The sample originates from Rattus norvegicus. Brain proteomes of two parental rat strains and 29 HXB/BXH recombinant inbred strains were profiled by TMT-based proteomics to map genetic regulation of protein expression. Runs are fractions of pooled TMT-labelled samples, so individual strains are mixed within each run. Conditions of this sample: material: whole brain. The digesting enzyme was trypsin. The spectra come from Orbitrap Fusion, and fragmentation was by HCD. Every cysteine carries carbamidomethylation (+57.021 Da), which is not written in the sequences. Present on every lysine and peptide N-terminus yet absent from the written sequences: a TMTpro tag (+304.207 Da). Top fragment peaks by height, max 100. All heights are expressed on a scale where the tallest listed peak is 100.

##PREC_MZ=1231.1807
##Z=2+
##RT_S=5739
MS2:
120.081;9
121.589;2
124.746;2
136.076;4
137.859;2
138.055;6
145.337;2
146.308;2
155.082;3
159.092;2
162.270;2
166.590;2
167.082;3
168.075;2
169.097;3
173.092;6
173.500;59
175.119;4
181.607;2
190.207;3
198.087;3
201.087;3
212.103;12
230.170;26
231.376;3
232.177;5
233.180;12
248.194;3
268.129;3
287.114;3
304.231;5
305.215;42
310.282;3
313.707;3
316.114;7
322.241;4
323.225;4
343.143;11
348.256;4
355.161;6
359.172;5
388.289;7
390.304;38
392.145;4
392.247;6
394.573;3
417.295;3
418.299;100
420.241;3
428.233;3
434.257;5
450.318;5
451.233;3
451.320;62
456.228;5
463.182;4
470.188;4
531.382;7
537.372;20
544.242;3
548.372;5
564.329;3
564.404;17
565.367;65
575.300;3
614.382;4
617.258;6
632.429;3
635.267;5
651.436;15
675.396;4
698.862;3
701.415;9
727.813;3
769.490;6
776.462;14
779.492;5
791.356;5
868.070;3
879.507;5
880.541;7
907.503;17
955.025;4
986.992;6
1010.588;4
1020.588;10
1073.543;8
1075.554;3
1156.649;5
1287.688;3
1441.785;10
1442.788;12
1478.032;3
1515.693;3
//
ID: LFPNMLPSTFETQSIK (99%)
PTMs: only the fixed ones
Elemental formula: C101[13C]14H183N21[15N]4O31S
Theoretical neutral mass: 2460.3584 Da
Mass error: -4.7 ppm
Explained intensity: 57%
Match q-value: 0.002
Protein match: Mitochondrial proton/calcium exchanger protein (Letm1, Q5XIN6)
Species: Rattus norvegicus
Residues whose order the peaks leave open: P3-N4, P7-T9, F10-E11
Ion assignments: 418.30 -> b1; 565.37 -> b2; 451.32 -> y1; 305.22 -> tag ion; 390.30 -> a1; 537.37 -> a2; 907.50 -> b5; 564.40 -> y2; 651.44 -> y3; 776.46 -> b4; 1442.79 -> y10+i; 212.10 -> int PN; 343.14 -> int PNM; 1020.59 -> b6; 1441.79 -> y10; 120.08 -> Imm-F; 880.54 -> y5; 879.51 -> a5; 779.49 -> y4; 456.23 -> int PNML; 359.17 -> int FPN; 1156.65 -> y7